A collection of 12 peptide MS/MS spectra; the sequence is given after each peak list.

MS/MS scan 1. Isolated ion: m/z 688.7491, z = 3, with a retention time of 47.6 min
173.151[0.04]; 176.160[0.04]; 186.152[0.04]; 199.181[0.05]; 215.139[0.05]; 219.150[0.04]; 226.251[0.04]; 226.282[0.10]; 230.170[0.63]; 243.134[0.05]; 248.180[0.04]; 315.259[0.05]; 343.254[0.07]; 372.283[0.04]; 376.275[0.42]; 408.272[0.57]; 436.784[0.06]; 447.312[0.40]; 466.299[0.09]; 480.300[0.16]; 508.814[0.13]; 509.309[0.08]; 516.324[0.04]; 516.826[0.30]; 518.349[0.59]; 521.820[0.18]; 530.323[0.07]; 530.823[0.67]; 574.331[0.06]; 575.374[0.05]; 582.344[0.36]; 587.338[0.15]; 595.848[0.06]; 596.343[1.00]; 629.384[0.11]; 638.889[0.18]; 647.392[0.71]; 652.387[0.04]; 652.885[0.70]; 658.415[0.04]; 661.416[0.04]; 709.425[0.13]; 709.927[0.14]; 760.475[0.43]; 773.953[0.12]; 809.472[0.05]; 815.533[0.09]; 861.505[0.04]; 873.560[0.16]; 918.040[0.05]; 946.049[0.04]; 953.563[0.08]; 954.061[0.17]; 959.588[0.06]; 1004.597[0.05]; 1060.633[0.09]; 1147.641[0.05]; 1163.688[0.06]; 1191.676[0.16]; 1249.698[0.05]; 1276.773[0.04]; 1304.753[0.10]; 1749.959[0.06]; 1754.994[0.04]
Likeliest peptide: [+229.1629]-LK[+229.1629]DGSTMLIEAAK[+229.1629]
P(correct): 0.99
Share of listed intensity explained: 77%
Bond coverage: 11 of 12
Marked peaks: 215.139 -> int(IE-CO) | 230.170 -> whole tag | 243.134 -> int(IE) | 315.259 -> a1 | 343.254 -> b1 | 376.275 -> y1 | 408.272 -> b3^2+ | 436.784 -> b4^2+ | 447.312 -> y2 | 480.300 -> b5^2+ | 518.349 -> y3 | 521.820 -> b6-H2O^2+ | 530.823 -> b6^2+ | 587.338 -> b7-H2O^2+ | 596.343 -> b7^2+ | 629.384 -> y4-H2O | 647.392 -> y4 | 652.885 -> b8^2+ | 709.425 -> b9^2+ | 709.927 -> b9^2+ 13C | 760.475 -> y5 | 773.953 -> b10^2+ | 809.472 -> b11^2+ | 815.533 -> b3 | 861.505 -> y12^2+ | 873.560 -> y6 | 959.588 -> b5 | 1004.597 -> y7 | 1060.633 -> b6 | 1163.688 -> a7 | 1191.676 -> b7 | 1249.698 -> y10 | 1276.773 -> a8 | 1304.753 -> b8

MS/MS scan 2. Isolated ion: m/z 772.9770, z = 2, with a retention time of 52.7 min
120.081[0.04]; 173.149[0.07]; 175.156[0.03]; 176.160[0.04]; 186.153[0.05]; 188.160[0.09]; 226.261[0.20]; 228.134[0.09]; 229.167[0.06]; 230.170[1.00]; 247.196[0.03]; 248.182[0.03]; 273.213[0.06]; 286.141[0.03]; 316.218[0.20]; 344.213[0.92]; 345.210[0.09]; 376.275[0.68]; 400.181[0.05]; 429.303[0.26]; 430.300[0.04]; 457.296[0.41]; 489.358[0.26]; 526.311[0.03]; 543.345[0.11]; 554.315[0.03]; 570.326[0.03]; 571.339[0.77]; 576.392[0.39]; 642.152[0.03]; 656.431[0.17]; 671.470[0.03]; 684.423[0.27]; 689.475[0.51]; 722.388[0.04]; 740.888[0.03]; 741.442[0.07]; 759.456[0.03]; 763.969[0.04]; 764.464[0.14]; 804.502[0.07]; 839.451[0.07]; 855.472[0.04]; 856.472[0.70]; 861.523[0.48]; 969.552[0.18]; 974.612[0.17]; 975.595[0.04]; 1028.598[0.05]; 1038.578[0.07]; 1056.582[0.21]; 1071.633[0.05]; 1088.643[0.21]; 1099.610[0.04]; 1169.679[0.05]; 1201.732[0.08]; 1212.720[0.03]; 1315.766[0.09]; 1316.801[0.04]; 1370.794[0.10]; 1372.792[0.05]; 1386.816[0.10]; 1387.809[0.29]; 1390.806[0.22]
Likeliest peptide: [+229.1629]-NINIGDISIK[+229.1629]
P(correct): 0.99
Share of listed intensity explained: 81%
Bond coverage: 9 of 9
Marked peaks: 228.134 -> int(IN) | 230.170 -> whole tag | 286.141 -> int(IGD) | 316.218 -> a1 | 344.213 -> b1 | 376.275 -> y1 | 400.181 -> int(NIGD) | 429.303 -> a2 | 457.296 -> b2 | 489.358 -> y2 | 543.345 -> a3 | 554.315 -> b3-NH3 | 571.339 -> b3 | 576.392 -> y3 | 656.431 -> a4 | 671.470 -> y4-H2O | 684.423 -> b4 | 689.475 -> y4 | 741.442 -> b5 | 763.969 -> parent-H2O^2+ | 764.464 -> parent-NH3^2+ | 804.502 -> y5 | 839.451 -> b6-NH3 | 856.472 -> b6 | 861.523 -> y6 | 969.552 -> b7 | 974.612 -> y7 | 1028.598 -> a8 | 1038.578 -> b8-H2O | 1056.582 -> b8 | 1088.643 -> y8 | 1169.679 -> b9 | 1201.732 -> y9

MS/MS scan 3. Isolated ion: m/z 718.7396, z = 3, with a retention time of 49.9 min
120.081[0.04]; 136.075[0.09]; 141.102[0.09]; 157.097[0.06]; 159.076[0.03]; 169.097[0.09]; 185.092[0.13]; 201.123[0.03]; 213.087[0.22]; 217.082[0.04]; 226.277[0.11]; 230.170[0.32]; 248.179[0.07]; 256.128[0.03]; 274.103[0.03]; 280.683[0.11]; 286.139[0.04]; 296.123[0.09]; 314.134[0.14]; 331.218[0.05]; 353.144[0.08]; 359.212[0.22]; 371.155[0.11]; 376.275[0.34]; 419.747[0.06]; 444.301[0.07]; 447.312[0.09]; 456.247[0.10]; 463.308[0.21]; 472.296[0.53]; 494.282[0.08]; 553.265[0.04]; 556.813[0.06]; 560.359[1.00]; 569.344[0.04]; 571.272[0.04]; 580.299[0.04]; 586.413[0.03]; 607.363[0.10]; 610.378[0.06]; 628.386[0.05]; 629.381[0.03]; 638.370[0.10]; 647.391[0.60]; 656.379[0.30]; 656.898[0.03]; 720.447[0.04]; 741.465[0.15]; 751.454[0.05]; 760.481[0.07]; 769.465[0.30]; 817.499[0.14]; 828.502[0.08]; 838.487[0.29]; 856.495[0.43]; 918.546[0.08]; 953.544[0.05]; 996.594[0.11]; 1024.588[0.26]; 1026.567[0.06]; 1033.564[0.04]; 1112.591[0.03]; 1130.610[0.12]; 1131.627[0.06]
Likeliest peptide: [+229.1629]-ELPSLSPAPDTGLSPSK[+229.1629]
P(correct): 0.99
Share of listed intensity explained: 85%
Bond coverage: 16 of 16
Marked peaks: 141.102 -> int(PA-CO) | 157.097 -> int(PS-CO) | 159.076 -> int(TG) | 169.097 -> int(PA) | 185.092 -> int(PS) | 201.123 -> int(SL) | 213.087 -> int(PD) | 217.082 -> int(DT) | 230.170 -> whole tag | 256.128 -> int(SPA) | 274.103 -> int(DTG) | 280.683 -> y3^2+ | 296.123 -> int(PDT-H2O) | 314.134 -> int(PDT) | 331.218 -> a1 | 359.212 -> b1 | 371.155 -> int(PDTG) | 376.275 -> y1 | 444.301 -> a2 | 463.308 -> y2 | 472.296 -> b2 | 556.813 -> y9-H2O^2+ | 560.359 -> y3 | 569.344 -> b3 | 571.272 -> int(PDTGLS) | 628.386 -> a4 | 629.381 -> y4-H2O | 638.370 -> b4-H2O | 647.391 -> y4 | 656.379 -> b4 | 741.465 -> a5 | 751.454 -> b5-H2O | 760.481 -> y5 | 769.465 -> b5 | 817.499 -> y6 | 828.502 -> a6 | 838.487 -> b6-H2O | 856.495 -> b6 | 918.546 -> y7 | 953.544 -> b7 | 996.594 -> a8 | 1024.588 -> b8 | 1033.564 -> y8 | 1130.610 -> y9

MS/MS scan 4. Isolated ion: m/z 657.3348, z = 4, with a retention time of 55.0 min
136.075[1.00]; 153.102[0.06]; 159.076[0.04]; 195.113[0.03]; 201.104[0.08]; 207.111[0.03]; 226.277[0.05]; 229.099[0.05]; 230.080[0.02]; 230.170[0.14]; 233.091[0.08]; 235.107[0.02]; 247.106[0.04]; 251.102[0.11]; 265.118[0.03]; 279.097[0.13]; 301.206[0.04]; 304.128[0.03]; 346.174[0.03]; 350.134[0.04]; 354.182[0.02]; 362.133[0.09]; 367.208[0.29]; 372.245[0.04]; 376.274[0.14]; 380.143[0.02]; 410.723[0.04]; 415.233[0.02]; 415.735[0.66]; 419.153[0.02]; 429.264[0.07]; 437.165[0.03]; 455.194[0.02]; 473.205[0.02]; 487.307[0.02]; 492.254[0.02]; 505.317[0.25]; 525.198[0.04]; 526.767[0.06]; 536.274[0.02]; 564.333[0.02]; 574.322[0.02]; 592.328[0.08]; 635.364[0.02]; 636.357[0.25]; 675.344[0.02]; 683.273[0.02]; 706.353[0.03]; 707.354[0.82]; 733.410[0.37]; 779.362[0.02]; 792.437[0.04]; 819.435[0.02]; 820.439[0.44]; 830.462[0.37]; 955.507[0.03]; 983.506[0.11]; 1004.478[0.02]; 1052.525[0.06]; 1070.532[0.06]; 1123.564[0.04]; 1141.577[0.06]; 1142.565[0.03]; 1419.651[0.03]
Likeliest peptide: [+229.1629]-AAGYDLYSAYDYTIPPMEK[+229.1629]
P(correct): 0.99
Share of listed intensity explained: 90%
Bond coverage: 15 of 18
Marked peaks: 136.075 -> Imm-Y | 159.076 -> int(SA) | 195.113 -> int(PP) | 201.104 -> int(PM-CO) | 207.111 -> int(AY-CO) | 229.099 -> int(PM) | 230.170 -> whole tag | 233.091 -> int(YS-H2O) | 235.107 -> int(AY) | 247.106 -> int(YT-H2O) | 251.102 -> int(YS) | 265.118 -> int(YT) | 279.097 -> int(YD) | 301.206 -> b1 | 350.134 -> int(AYD) | 362.133 -> int(DYT-H2O) | 367.208 -> y4^2+ | 372.245 -> b2 | 376.274 -> y1 | 380.143 -> int(DYT) | 415.735 -> y5^2+ | 429.264 -> b3 | 437.165 -> int(SAYD) | 455.194 -> int(PPME) | 487.307 -> y2-H2O | 505.317 -> y2 | 564.333 -> a4 | 574.322 -> b4-H2O | 592.328 -> b4 | 636.357 -> y3 | 707.354 -> b5 | 733.410 -> y4 | 820.439 -> b6 | 830.462 -> y5 | 955.507 -> a7 | 983.506 -> b7 | 1052.525 -> b8-H2O | 1070.532 -> b8 | 1123.564 -> b9-H2O | 1141.577 -> b9 | 1419.651 -> b11

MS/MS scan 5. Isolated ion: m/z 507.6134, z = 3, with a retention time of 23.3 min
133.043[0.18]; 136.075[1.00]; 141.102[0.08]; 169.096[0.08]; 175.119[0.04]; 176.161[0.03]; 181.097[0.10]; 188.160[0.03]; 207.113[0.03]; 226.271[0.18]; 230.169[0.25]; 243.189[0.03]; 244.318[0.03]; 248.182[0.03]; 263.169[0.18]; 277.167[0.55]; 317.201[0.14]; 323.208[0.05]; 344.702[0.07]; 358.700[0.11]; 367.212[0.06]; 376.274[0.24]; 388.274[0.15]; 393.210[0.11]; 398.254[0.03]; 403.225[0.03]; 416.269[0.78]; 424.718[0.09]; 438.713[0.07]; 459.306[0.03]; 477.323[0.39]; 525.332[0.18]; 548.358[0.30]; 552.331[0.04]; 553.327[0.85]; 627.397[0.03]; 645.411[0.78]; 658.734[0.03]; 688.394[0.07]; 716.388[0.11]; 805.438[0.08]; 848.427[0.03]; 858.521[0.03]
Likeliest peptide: [+229.1629]-SVHYC[+57.0215]PATK[+229.1629]
P(correct): 0.99
Share of listed intensity explained: 85%
Bond coverage: 8 of 8
Marked peaks: 133.043 -> Imm-C(cam) | 136.075 -> Imm-Y | 141.102 -> int(PA-CO) | 169.096 -> int(PA) | 230.169 -> whole tag | 277.167 -> b3^2+ | 317.201 -> b1 | 323.208 -> y4^2+ | 358.700 -> b4^2+ | 376.274 -> y1 | 388.274 -> a2 | 403.225 -> y5^2+ | 416.269 -> b2 | 438.713 -> b5^2+ | 459.306 -> y2-H2O | 477.323 -> y2 | 525.332 -> a3 | 548.358 -> y3 | 553.327 -> b3 | 627.397 -> y4-H2O | 645.411 -> y4 | 688.394 -> a4 | 716.388 -> b4 | 805.438 -> y5

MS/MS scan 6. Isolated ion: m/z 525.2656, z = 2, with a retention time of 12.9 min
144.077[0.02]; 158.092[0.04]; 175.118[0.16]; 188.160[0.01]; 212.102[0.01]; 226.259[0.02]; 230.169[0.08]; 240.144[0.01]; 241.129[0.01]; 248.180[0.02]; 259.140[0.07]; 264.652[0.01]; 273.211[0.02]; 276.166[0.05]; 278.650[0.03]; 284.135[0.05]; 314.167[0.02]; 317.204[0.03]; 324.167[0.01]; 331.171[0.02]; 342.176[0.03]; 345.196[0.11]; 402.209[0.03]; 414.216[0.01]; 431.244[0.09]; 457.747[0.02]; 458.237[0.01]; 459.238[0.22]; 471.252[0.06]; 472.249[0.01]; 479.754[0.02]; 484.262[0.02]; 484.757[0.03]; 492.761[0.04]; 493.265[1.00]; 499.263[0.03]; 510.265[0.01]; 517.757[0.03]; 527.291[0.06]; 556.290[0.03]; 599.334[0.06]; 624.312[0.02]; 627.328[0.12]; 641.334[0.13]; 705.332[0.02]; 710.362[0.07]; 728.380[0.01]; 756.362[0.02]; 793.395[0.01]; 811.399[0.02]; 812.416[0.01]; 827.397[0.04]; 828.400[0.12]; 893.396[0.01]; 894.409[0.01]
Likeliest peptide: [+229.1629]-DNPAM[+15.9949]TR
P(correct): 0.99
Share of listed intensity explained: 72%
Bond coverage: 6 of 6
Marked peaks: 158.092 -> y1-NH3 | 175.118 -> y1 | 230.169 -> whole tag | 259.140 -> y2-NH3 | 276.166 -> y2 | 317.204 -> a1 | 345.196 -> b1 | 431.244 -> a2 | 459.238 -> b2 | 493.265 -> parent-CH4SO^2+ | 527.291 -> y5-CH4SO | 556.290 -> b3 | 599.334 -> a4 | 627.328 -> b4 | 641.334 -> y6-CH4SO | 705.332 -> y6 | 710.362 -> b5-CH4SO

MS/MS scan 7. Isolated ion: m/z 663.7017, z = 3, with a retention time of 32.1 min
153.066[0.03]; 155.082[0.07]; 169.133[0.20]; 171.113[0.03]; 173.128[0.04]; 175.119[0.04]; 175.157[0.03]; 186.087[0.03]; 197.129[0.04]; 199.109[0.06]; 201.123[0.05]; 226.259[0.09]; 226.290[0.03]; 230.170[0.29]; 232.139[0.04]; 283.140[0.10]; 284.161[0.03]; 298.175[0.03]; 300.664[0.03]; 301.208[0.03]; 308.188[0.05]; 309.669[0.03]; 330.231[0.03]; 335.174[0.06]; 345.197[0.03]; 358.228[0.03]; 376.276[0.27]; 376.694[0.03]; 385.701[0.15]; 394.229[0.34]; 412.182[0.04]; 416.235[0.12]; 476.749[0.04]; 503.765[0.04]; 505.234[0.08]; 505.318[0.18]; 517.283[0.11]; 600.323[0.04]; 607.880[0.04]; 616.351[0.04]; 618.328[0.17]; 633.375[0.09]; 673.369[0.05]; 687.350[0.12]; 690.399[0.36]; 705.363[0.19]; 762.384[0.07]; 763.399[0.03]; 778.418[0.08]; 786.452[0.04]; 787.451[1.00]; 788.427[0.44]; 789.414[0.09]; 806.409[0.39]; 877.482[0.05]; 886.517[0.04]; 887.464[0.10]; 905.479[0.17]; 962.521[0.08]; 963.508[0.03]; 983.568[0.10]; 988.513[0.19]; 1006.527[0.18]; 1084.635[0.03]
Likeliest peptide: [+229.1629]-ADTTSTVTPVPGQEK[+229.1629]
P(correct): 0.99
Share of listed intensity explained: 76%
Bond coverage: 14 of 14
Marked peaks: 155.082 -> int(PG) | 169.133 -> int(PV-CO) | 171.113 -> int(TP-CO) | 173.128 -> int(TV-CO) | 186.087 -> int(GQ) | 197.129 -> int(PV) | 199.109 -> int(TP) | 201.123 -> int(TV) | 230.170 -> whole tag | 283.140 -> int(PGQ) | 298.175 -> int(VTP) | 301.208 -> b1 | 308.188 -> y3-H2O^2+ | 376.276 -> y1 | 394.229 -> y5^2+ | 412.182 -> int(PGQE) | 416.235 -> b2 | 505.318 -> y2 | 517.283 -> b3 | 600.323 -> b4-H2O | 616.351 -> y3-NH3 | 618.328 -> b4 | 633.375 -> y3 | 673.369 -> y4-NH3 | 687.350 -> b5-H2O | 690.399 -> y4 | 705.363 -> b5 | 778.418 -> a6 | 787.451 -> y5 | 806.409 -> b6 | 877.482 -> a7 | 886.517 -> y6 | 887.464 -> b7-H2O | 905.479 -> b7 | 983.568 -> y7 | 988.513 -> b8-H2O | 1006.527 -> b8

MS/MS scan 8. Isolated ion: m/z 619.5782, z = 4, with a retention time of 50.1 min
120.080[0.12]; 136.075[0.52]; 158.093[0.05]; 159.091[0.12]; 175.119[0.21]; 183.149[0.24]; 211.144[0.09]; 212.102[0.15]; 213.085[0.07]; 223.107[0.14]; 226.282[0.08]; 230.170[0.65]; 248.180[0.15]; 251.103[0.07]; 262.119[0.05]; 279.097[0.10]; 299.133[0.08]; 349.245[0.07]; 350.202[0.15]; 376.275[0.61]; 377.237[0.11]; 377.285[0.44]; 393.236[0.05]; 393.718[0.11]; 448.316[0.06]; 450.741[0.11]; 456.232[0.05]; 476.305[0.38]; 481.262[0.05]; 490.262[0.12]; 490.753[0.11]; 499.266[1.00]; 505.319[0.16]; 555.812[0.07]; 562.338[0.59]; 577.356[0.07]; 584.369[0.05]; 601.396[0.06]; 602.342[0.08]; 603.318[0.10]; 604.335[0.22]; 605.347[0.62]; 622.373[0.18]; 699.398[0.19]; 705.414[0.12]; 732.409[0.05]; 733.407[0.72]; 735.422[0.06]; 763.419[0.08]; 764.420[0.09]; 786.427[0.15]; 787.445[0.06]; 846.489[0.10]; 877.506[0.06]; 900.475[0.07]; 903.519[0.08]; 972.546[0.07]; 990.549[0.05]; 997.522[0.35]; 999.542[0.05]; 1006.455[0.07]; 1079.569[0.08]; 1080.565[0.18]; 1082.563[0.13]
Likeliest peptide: [+229.1629]-FVEQLGSYDPLPNSHGEK[+229.1629]
P(correct): 0.99
Share of listed intensity explained: 76%
Bond coverage: 16 of 17
Marked peaks: 120.080 -> Imm-F | 136.075 -> Imm-Y | 183.149 -> int(PL-CO) | 211.144 -> int(PL) | 212.102 -> int(PN) | 213.085 -> int(DP) | 223.107 -> int(SY-CO) | 230.170 -> whole tag | 251.103 -> int(SY) | 279.097 -> int(YD) | 299.133 -> int(PNS) | 349.245 -> a1 | 350.202 -> y4^2+ | 376.275 -> y1 | 377.237 -> b1 | 393.718 -> y5^2+ | 448.316 -> a2 | 450.741 -> y6^2+ | 476.305 -> b2 | 490.262 -> y7-H2O^2+ | 490.753 -> y7-NH3^2+ | 499.266 -> y7^2+ | 505.319 -> y2 | 555.812 -> y8^2+ | 562.338 -> y3 | 577.356 -> a3 | 604.335 -> y9^2+ | 605.347 -> b3 | 699.398 -> y4 | 705.414 -> a4 | 733.407 -> b4 | 786.427 -> y5 | 846.489 -> b5 | 900.475 -> y6 | 903.519 -> b6 | 990.549 -> b7 | 997.522 -> y7

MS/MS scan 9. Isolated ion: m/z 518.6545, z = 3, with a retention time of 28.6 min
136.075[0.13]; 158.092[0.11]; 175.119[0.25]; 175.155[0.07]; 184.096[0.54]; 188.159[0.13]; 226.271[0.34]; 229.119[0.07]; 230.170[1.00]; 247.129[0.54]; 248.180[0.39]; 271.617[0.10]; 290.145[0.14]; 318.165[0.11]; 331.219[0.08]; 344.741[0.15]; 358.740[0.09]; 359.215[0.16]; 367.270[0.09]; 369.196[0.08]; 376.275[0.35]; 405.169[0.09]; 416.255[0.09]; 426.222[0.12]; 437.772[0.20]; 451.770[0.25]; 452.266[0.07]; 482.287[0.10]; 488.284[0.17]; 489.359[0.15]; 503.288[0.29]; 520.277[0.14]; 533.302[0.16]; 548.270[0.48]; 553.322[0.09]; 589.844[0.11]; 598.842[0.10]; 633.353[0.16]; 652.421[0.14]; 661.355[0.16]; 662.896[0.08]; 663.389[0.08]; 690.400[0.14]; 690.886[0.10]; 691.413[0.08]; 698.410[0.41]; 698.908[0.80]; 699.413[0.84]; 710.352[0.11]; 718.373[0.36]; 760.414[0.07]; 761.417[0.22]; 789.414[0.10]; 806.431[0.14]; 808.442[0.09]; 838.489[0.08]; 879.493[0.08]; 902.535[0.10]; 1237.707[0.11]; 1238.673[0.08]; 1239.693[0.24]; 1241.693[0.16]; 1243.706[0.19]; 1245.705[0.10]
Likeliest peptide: [+229.1629]-K[+229.1629]EGEYIK[+229.1629]
P(correct): 0.90
Share of listed intensity explained: 20%
Bond coverage: 4 of 6
Marked peaks: 136.075 -> Imm-Y | 230.170 -> whole tag | 358.740 -> b2^2+ | 376.275 -> y1 | 451.770 -> b4^2+ | 489.359 -> y2 | 533.302 -> b5^2+ | 589.844 -> b6^2+ | 652.421 -> y3 | 838.489 -> y5 | 902.535 -> b4

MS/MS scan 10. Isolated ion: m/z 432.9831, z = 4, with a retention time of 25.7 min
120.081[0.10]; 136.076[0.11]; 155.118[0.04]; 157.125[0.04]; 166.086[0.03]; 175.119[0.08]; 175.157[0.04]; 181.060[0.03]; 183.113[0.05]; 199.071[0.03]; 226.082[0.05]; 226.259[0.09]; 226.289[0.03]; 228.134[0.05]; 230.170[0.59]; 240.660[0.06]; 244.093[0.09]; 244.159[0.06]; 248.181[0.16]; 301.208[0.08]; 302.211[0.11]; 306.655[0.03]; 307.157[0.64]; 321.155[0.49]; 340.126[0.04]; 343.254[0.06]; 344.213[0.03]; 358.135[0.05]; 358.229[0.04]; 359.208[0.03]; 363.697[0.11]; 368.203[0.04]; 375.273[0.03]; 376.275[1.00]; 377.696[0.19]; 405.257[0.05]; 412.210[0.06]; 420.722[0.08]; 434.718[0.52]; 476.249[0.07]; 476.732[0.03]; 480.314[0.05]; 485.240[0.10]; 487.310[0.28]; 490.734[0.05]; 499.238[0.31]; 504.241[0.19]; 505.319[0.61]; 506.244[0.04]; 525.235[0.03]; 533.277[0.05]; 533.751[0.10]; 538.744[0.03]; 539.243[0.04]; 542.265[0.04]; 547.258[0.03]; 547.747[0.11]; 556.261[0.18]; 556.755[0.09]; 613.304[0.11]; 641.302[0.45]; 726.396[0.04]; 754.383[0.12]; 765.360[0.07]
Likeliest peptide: [+229.1629]-NC[+57.0215]HLNENIEK[+229.1629]
P(correct): 0.99
Share of listed intensity explained: 65%
Bond coverage: 9 of 9
Marked peaks: 226.082 -> int(NE-H2O) | 228.134 -> int(LN) | 230.170 -> whole tag | 244.093 -> int(NE) | 244.159 -> y2-H2O^2+ | 321.155 -> b3^2+ | 340.126 -> int(NEN-H2O) | 344.213 -> b1 | 358.135 -> int(NEN) | 376.275 -> y1 | 377.696 -> b4^2+ | 434.718 -> b5^2+ | 476.249 -> a2 | 487.310 -> y2-H2O | 499.238 -> b6^2+ | 504.241 -> b2 | 505.319 -> y2 | 547.258 -> b7-H2O^2+ | 547.747 -> b7-NH3^2+ | 556.261 -> b7^2+ | 613.304 -> a3 | 641.302 -> b3 | 754.383 -> b4

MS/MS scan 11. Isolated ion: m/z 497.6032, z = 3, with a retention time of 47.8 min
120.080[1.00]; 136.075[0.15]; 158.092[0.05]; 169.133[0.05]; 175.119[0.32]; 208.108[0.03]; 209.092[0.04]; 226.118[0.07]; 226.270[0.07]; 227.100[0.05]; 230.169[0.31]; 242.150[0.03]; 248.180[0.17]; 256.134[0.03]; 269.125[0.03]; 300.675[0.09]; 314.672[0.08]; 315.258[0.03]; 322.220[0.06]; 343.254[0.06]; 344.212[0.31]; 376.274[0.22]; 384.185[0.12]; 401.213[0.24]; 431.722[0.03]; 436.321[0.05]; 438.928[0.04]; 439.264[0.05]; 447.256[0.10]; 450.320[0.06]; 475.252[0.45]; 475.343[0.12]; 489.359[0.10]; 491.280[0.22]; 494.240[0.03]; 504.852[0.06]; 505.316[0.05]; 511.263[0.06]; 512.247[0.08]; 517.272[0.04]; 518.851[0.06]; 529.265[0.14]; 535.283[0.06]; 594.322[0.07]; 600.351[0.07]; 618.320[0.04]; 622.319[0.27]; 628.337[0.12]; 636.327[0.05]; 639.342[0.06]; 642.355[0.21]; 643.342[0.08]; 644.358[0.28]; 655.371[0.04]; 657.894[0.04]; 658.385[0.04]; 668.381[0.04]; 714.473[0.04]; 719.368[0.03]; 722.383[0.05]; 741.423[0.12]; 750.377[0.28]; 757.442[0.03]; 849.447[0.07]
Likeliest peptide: [+229.1629]-NMFQVIQPER
P(correct): 0.99
Share of listed intensity explained: 58%
Bond coverage: 7 of 9
Marked peaks: 120.080 -> Imm-F | 158.092 -> y1-NH3 | 175.119 -> y1 | 209.092 -> int(PE-H2O) | 226.118 -> int(QP) | 227.100 -> int(PE) | 230.169 -> whole tag | 242.150 -> int(IQ) | 256.134 -> y4-H2O^2+ | 344.212 -> b1 | 384.185 -> y3-NH3 | 401.213 -> y3 | 447.256 -> a2 | 475.252 -> b2 | 511.263 -> y4-H2O | 512.247 -> y4-NH3 | 594.322 -> a3 | 622.319 -> b3 | 642.355 -> y5 | 722.383 -> a4 | 741.423 -> y6 | 750.377 -> b4 | 849.447 -> b5

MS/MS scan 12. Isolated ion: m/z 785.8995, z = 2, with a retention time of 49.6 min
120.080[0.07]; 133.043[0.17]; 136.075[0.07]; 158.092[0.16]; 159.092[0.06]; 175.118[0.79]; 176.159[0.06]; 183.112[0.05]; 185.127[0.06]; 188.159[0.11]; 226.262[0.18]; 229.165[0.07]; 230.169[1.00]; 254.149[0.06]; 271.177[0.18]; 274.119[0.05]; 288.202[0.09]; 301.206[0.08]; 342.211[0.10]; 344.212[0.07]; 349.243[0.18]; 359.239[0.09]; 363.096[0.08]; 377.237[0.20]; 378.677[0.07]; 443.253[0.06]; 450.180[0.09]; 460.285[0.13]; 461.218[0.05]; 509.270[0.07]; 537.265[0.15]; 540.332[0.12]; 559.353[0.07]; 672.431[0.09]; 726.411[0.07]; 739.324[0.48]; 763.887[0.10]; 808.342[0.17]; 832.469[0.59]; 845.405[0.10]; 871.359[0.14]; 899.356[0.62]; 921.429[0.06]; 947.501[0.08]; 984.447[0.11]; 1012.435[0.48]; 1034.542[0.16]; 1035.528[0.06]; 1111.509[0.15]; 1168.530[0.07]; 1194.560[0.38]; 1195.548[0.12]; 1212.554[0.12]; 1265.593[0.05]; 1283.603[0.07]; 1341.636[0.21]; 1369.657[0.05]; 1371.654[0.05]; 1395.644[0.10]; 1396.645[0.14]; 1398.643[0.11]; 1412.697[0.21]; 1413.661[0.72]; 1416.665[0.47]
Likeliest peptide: [+229.1629]-FC[+57.0215]SDC[+57.0215]IVTALR
P(correct): 0.99
Share of listed intensity explained: 63%
Bond coverage: 10 of 10
Marked peaks: 120.080 -> Imm-F | 133.043 -> Imm-C(cam) | 158.092 -> y1-NH3 | 175.118 -> y1 | 185.127 -> int(AL) | 230.169 -> whole tag | 271.177 -> y2-NH3 | 274.119 -> int(C[+57.0215]I) | 288.202 -> y2 | 342.211 -> y3-NH3 | 349.243 -> a1 | 359.239 -> y3 | 363.096 -> int(C[+57.0215]SD) | 377.237 -> b1 | 460.285 -> y4 | 509.270 -> a2 | 537.265 -> b2 | 559.353 -> y5 | 672.431 -> y6 | 739.324 -> b4 | 832.469 -> y7 | 871.359 -> a5 | 899.356 -> b5 | 947.501 -> y8 | 984.447 -> a6 | 1012.435 -> b6 | 1111.509 -> b7 | 1194.560 -> y10 | 1212.554 -> b8 | 1265.593 -> b9-H2O | 1283.603 -> b9

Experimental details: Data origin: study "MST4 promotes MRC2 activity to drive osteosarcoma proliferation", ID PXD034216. The biological material was derived from Homo sapiens. Experimental condition: strain: SaOS-2; material: osteosarcoma cells; tmt mix: MST4 overexpression and empty vector control, three replicates each. Digestion enzyme: trypsin. The spectra come from Orbitrap Fusion, and fragmentation was by HCD.